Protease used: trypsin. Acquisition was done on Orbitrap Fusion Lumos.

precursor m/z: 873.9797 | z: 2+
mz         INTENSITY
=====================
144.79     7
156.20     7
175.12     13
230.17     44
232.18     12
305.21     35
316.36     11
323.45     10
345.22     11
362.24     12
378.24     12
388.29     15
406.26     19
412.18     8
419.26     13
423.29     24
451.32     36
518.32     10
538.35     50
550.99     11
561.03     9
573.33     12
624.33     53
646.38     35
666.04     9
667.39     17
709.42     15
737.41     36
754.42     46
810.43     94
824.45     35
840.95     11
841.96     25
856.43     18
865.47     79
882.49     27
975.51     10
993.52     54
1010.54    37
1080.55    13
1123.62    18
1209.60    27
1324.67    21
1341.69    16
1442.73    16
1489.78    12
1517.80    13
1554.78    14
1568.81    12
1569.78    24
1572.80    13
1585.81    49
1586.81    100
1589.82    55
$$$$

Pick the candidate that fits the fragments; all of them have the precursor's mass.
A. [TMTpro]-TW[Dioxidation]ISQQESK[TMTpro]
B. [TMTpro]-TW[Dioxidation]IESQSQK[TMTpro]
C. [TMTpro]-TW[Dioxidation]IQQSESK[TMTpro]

C, peptide [TMTpro]-TW[Dioxidation]IQQSESK[TMTpro]. b and y ion matches: 12 for A, 7 for B and 15 for C.

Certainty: fairly confident
Annotation: 451.32 y1; 538.35 y2; 667.39 y3; 754.42 y4; 882.49 y5; 1010.54 y6; 1123.62 y7; 1341.69 y8; 406.26 b1; 624.33 b2; 737.41 b3; 865.47 b4; 993.52 b5; 1080.55 b6; 1209.60 b7; 1324.67 y8-NH3; 975.51 b5-H2O; 709.42 a3; 305.21 whole tag